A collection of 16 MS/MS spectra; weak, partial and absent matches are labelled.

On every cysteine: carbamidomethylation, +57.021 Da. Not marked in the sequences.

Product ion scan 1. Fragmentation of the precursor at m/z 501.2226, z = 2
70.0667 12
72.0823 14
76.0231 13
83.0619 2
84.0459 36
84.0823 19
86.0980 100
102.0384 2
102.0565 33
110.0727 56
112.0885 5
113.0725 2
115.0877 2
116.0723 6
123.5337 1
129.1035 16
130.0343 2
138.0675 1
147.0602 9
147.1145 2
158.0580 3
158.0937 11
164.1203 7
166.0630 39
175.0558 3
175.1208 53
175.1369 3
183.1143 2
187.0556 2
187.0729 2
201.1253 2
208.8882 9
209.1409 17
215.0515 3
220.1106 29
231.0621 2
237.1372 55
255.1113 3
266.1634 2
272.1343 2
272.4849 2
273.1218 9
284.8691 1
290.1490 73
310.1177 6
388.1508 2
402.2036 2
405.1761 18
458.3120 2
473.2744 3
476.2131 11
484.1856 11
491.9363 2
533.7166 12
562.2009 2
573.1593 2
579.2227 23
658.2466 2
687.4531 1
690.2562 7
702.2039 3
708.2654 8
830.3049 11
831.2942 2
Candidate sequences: none found

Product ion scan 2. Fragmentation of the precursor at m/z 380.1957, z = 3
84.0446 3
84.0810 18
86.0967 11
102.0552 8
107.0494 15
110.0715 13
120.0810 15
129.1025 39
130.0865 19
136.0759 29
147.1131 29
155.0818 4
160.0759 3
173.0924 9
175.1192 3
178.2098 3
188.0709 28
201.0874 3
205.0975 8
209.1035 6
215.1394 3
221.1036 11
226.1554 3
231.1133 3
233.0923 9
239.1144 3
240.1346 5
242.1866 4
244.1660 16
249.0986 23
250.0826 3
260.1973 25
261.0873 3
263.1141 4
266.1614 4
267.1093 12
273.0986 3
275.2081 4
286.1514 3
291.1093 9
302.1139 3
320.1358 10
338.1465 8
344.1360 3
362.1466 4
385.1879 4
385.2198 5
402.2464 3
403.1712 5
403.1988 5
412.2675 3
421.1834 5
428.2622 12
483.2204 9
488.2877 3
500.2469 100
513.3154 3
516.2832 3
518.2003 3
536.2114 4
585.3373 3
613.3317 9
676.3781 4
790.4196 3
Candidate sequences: unknown

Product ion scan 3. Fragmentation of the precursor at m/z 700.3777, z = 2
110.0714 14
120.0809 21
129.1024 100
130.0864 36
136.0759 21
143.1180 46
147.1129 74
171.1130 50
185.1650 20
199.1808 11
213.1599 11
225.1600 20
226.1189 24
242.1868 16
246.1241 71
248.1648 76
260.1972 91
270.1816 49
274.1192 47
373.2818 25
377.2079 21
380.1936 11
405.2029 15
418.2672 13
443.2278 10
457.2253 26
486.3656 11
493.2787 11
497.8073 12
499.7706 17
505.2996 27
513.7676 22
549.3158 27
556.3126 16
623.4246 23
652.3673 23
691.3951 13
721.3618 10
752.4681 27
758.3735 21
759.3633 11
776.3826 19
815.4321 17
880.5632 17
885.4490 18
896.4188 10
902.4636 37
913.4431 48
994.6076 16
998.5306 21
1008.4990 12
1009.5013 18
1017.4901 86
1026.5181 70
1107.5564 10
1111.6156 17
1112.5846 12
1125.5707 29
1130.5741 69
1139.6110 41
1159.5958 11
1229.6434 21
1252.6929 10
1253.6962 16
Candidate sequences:
- RILMQAFS[+79.9663]LLK (99%)
Fragment matches: 147.1129 -> y1, 260.1972 -> y2, 373.2818 -> y3, 758.3735 -> y6, 1017.4901 -> y8, 1130.5741 -> y9, 129.1024 -> y1-H2O, 130.0864 -> y1-NH3, 242.1868 -> y2-H2O, 120.0809 -> Imm-F

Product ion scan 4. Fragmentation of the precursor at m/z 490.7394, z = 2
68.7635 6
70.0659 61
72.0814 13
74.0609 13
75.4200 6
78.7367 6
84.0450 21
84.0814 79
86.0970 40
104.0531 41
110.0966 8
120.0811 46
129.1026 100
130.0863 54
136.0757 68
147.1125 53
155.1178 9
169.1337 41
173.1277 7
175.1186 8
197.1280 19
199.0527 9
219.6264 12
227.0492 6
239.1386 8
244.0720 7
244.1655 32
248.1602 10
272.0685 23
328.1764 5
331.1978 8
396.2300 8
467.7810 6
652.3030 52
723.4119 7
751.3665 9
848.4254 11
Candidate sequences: unassigned

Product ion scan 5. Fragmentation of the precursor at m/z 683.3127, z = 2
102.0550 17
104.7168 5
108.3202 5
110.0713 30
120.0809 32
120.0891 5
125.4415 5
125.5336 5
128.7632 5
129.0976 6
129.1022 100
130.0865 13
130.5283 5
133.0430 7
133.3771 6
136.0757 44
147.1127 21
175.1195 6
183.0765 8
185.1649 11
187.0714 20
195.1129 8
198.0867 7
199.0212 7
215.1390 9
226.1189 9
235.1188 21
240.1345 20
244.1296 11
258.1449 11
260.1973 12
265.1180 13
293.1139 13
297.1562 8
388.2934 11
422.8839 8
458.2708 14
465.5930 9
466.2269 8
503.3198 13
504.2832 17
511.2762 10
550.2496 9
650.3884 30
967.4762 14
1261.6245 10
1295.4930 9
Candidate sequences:
- [+42.0106]-Y[+79.9663]MLN[+0.9840]AFN[+0.9840]KLK (55%)
- [+42.0106]-Y[+79.9663]MLNAFN[+0.9840]KLK at M+1 (40%)
Deamidation and a 13C precursor both add about 1 Da.
Fragment matches, assuming the first: 147.1127 -> y1, 260.1973 -> y2, 388.2934 -> y3, 503.3198 -> y4, 650.3884 -> y5, 129.1022 -> y1-H2O, 130.0865 -> y1-NH3, 504.2832 -> FN[+0.9840]KL internal, 120.0809 -> Imm-F, 136.0757 -> Imm-Y

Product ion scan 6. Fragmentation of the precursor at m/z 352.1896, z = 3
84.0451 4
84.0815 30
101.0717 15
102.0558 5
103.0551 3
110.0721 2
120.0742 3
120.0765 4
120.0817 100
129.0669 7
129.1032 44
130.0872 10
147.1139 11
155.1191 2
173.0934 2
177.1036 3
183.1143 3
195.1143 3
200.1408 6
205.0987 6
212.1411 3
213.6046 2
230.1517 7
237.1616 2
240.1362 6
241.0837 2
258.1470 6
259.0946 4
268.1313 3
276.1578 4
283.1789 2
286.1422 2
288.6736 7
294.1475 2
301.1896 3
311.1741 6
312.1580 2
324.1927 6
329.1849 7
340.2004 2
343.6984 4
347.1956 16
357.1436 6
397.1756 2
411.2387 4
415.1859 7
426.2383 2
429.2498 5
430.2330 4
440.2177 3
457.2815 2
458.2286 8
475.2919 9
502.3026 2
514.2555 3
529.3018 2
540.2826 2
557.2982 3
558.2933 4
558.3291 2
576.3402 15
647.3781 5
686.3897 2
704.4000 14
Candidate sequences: no reliable match

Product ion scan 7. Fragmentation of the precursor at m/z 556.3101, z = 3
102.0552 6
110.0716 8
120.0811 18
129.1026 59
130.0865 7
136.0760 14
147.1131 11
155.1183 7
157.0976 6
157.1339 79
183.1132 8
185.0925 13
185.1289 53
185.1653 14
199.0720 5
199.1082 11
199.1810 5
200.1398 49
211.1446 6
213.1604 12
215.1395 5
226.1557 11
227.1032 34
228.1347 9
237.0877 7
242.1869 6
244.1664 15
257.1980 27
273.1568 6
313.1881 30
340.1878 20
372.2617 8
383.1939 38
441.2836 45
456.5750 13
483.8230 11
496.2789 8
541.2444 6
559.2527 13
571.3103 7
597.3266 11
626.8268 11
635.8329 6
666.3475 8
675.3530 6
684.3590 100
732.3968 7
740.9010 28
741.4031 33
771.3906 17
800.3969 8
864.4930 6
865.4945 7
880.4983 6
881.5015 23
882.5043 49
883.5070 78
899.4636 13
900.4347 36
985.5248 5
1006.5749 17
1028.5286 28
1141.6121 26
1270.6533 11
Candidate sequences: no peptide assigned

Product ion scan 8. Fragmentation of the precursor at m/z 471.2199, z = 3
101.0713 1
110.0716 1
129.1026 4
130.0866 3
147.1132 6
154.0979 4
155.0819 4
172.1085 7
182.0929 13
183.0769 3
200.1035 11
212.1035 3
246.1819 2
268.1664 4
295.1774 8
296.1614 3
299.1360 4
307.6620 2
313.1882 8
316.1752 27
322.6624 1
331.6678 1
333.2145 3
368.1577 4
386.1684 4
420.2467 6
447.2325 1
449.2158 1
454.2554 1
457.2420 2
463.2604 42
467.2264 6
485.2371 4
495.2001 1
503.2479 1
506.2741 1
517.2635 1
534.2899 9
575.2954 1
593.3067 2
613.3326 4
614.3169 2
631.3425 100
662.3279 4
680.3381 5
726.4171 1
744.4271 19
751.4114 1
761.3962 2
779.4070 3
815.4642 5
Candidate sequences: no reliable match

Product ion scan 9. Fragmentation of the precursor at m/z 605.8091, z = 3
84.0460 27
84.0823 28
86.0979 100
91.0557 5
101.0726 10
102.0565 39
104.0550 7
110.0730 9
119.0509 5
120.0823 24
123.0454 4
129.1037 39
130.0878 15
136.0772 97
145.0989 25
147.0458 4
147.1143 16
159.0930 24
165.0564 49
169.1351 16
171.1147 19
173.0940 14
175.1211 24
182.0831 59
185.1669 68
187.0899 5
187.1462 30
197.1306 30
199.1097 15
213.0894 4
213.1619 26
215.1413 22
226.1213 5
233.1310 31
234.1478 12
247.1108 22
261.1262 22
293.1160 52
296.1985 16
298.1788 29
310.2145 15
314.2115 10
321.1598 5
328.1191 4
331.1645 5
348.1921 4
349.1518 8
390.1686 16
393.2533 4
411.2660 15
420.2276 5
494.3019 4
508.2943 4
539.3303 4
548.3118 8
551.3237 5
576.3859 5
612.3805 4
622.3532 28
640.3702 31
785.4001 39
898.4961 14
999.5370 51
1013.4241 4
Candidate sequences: not identified

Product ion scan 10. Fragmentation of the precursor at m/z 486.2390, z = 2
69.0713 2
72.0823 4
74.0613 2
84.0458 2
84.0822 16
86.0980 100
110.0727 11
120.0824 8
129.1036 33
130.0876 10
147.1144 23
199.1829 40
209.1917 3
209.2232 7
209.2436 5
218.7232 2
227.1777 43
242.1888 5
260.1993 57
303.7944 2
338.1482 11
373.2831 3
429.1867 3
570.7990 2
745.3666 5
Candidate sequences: unassigned

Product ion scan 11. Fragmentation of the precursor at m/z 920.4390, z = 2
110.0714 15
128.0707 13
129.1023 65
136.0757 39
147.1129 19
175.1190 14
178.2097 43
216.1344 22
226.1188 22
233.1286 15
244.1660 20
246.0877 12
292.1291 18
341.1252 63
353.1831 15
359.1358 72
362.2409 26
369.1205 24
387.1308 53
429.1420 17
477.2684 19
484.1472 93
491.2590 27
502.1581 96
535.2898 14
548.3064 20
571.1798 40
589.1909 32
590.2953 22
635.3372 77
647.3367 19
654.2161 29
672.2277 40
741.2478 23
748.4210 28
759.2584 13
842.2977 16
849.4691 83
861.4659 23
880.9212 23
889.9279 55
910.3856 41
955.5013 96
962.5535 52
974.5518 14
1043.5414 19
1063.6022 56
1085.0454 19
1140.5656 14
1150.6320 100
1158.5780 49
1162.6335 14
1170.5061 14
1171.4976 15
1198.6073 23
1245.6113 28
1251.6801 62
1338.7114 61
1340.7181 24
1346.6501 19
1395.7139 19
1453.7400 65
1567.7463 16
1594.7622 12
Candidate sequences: none found

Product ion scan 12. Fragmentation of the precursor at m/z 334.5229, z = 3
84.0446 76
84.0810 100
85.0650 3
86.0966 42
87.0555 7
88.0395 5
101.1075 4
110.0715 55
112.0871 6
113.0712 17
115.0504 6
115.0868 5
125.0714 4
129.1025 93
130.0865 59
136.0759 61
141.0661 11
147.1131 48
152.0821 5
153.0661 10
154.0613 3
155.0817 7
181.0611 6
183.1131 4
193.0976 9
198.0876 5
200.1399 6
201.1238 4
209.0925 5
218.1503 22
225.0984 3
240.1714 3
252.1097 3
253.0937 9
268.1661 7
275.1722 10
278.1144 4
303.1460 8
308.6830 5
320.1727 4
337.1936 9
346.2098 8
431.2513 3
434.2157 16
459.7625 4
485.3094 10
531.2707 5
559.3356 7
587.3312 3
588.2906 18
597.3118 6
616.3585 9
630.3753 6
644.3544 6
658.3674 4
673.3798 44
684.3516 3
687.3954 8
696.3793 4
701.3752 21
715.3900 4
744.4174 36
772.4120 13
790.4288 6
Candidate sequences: no reliable match

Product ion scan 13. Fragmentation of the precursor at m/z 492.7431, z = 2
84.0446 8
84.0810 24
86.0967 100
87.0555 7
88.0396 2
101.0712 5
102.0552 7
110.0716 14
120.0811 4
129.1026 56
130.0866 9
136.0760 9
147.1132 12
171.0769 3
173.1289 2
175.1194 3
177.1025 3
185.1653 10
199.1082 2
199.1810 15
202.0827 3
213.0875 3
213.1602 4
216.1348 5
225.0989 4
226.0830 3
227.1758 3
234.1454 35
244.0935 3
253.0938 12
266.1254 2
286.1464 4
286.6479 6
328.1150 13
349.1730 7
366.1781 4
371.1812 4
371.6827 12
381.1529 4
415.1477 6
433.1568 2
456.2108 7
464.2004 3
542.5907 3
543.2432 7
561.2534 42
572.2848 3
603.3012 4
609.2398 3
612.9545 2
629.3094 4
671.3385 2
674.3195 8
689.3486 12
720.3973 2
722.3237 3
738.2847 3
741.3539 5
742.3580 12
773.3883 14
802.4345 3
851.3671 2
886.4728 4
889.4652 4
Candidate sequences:
- KDNIVT[+79.9663]SK (95%)
Fragment matches: 147.1132 -> y1, 234.1454 -> y2, 741.3539 -> y6, 371.1812 -> y6(2+), 129.1026 -> y1-H2O, 130.0866 -> y1-NH3, 216.1348 -> a2, 84.0810 -> Imm-K-NH3, 86.0967 -> Imm-L/I, 87.0555 -> Imm-N, 88.0396 -> Imm-D

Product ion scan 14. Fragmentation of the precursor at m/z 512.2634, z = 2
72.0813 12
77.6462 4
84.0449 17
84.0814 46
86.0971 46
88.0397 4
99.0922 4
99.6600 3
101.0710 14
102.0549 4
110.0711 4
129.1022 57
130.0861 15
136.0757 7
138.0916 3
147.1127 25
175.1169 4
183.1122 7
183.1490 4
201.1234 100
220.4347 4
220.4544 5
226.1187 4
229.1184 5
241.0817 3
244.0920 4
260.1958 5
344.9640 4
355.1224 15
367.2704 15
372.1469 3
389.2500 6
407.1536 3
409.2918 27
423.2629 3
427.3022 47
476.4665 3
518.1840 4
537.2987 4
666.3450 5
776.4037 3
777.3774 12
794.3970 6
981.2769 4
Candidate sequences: no peptide assigned

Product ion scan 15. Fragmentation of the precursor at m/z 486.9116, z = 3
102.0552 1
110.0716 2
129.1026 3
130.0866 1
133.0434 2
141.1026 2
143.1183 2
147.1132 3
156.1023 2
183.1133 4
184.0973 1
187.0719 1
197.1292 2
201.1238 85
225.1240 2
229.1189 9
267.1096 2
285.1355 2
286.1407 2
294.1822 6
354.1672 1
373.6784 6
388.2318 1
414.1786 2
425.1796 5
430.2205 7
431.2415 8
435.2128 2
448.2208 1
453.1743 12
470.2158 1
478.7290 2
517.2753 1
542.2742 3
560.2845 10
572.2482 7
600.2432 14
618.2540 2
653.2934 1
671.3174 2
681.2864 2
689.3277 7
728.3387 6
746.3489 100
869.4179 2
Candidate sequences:
- IDKQDIKY[+79.9663]N[+0.9840]LK (98%)
Fragment matches: 147.1132 -> y1, 618.2540 -> y4, 746.3489 -> y5, 373.6784 -> y5(2+), 430.2205 -> y6(2+), 229.1189 -> b2, 129.1026 -> y1-H2O, 130.0866 -> y1-NH3, 600.2432 -> y4-H2O, 478.7290 -> y7-H2O(2+), 201.1238 -> a2

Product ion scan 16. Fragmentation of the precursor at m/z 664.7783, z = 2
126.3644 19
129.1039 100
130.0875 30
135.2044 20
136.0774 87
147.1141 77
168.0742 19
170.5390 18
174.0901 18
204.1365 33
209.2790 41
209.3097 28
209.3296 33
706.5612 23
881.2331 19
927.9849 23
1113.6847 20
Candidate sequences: not identified

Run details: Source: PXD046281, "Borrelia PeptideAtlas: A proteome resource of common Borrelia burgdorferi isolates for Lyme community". organism=Borreliella burgdorferi.